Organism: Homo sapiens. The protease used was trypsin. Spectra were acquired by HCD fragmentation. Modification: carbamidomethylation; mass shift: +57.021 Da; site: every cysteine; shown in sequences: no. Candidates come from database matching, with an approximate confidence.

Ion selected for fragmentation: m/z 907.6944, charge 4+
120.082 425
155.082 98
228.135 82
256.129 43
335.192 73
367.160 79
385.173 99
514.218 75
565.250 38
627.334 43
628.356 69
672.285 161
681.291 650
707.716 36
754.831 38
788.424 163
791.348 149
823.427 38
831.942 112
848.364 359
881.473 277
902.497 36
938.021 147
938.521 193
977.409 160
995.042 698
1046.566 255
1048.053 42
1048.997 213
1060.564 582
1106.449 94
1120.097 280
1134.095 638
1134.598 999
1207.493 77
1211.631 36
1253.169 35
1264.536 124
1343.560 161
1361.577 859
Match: GQSPLPRQRFPVPDSVLNMFPGTEEGPEDDSTK
P(correct): 0.90
Modifications: none
Elemental formula: C157H243N43O54S
Matched intensity: 87%
Protein match: U6 snRNA phosphodiesterase 1 (USB1, Q9BQ65)
Position in protein: 34-66
Protein's organism: Homo sapiens
Precursor neutral mass: 3626.748 Da
Fragment ions: 120.08 (imm F), 155.08 (internal PG), 228.14 (internal LN), 256.13 (internal PGT), 335.19 (y3), 385.17 (internal PGTE), 514.22 (internal PGTEE), 565.25 (y5), 672.29 (y13-H2O 2+), 681.29 (y13 2+), 754.83 (y14 2+), 788.42 (b14 2+), 791.35 (y7), 823.43 (b15-NH3 2+), 831.94 (b15 2+), 848.36 (y8), 881.47 (b16 2+), 938.02 (b17 2+), 938.52 (b17 2+ 13C), 977.41 (y9), 995.04 (b18 2+), 1060.56 (b19 2+), 1106.45 (y10), 1134.10 (b20 2+), 1134.60 (b20 2+ 13C), 1207.49 (y11), 1264.54 (y12), 1343.56 (y13-H2O), 1361.58 (y13)